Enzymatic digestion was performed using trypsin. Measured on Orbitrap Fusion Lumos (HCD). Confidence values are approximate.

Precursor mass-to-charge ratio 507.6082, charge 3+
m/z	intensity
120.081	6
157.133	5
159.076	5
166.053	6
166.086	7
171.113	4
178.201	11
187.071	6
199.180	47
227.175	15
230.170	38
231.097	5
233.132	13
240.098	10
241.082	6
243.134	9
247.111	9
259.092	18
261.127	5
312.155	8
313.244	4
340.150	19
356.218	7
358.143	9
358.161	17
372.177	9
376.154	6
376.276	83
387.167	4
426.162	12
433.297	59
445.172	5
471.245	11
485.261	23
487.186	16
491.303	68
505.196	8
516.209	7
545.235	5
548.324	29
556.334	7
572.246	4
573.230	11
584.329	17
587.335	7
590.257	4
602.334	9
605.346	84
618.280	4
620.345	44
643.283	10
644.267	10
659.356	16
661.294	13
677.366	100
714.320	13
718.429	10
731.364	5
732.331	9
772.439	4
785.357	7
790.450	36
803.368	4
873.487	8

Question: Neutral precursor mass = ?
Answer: 1519.803 Da = 3 × (m/z − 1.00728).

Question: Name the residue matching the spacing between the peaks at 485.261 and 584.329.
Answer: Observed difference: 99.068. Matching residue: valine (V). Residue mass: 99.068.

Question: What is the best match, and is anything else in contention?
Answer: LIEEVM[Oxidation]IGEDK[TMT6plex]
ID confidence: 99%

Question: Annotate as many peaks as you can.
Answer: y4 at 677.366, y1 at 376.276, y2 at 491.303, a2 at 199.180, y3 at 620.345, whole tag at 230.170, y5 at 790.450, b4 at 485.261, EEV-H2O internal at 340.150, EE internal at 259.092, b5 at 584.329, EEV internal at 358.161, y4-H2O at 659.356, b2 at 227.175, M[Oxidation]I-CO internal at 233.132, IEEV internal at 471.245, IEE internal at 372.177, VM[Oxidation] internal at 247.111, y3-H2O at 602.334, IE internal at 243.134, EVM[Oxidation]-H2O internal at 358.143, EEVM[Oxidation] internal at 505.196, y6-CH4SO at 873.487, b3 at 356.218, a5 at 556.334, GE internal at 187.071, EE-H2O internal at 241.082, EVM[Oxidation] internal at 376.154, EE-CO internal at 231.097, M[Oxidation]I internal at 261.127, b6 at 731.364, GE-CO internal at 159.076, IG internal at 171.113, y5-H2O at 772.439

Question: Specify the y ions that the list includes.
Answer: y1, y2, y3, y4 and y5.

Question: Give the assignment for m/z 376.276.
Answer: For m/z 376.276, the assignment is y1: the last residue (K), charge 1+.